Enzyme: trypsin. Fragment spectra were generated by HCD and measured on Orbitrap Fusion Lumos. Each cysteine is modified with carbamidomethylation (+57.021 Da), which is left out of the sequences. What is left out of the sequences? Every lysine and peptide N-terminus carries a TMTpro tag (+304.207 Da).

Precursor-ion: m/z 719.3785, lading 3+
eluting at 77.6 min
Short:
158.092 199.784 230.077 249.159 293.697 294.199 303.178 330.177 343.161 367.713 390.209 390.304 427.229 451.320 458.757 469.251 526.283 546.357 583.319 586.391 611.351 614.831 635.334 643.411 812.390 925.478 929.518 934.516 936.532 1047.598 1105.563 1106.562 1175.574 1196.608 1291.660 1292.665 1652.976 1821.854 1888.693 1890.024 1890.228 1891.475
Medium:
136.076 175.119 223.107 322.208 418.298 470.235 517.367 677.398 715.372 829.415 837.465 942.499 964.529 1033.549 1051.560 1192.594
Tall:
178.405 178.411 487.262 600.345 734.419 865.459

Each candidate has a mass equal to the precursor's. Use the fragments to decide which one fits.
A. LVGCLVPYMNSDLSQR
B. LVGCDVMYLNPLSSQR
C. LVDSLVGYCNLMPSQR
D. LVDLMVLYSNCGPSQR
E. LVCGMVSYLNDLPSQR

The answer is E, LVCGMVSYLNDLPSQR.

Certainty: 99%
Peak annotations: {"imm Y": 136.076, "y1-NH3": 158.092, "y1": 175.119, "internal ND": 230.077, "y2": 303.178, "internal LND": 343.161, "y3": 390.209, "a1": 390.304, "b1": 418.298, "y4-H2O": 469.251, "y4-NH3": 470.235, "y4": 487.262, "b2": 517.367, "y5-NH3": 583.319, "y5": 600.345, "b3": 677.398, "y6": 715.372, "b4": 734.419, "y7-NH3": 812.390, "y7": 829.415, "a5": 837.465, "b5": 865.459, "y8-NH3": 925.478, "a6": 936.532, "y8": 942.499, "b6": 964.529, "b7-H2O": 1033.549, "b7": 1051.560, "y9": 1105.563, "y9 13C": 1106.562, "y10-NH3": 1175.574, "y10": 1192.594, "b8-H2O": 1196.608, "y11": 1291.660, "y11 13C": 1292.665}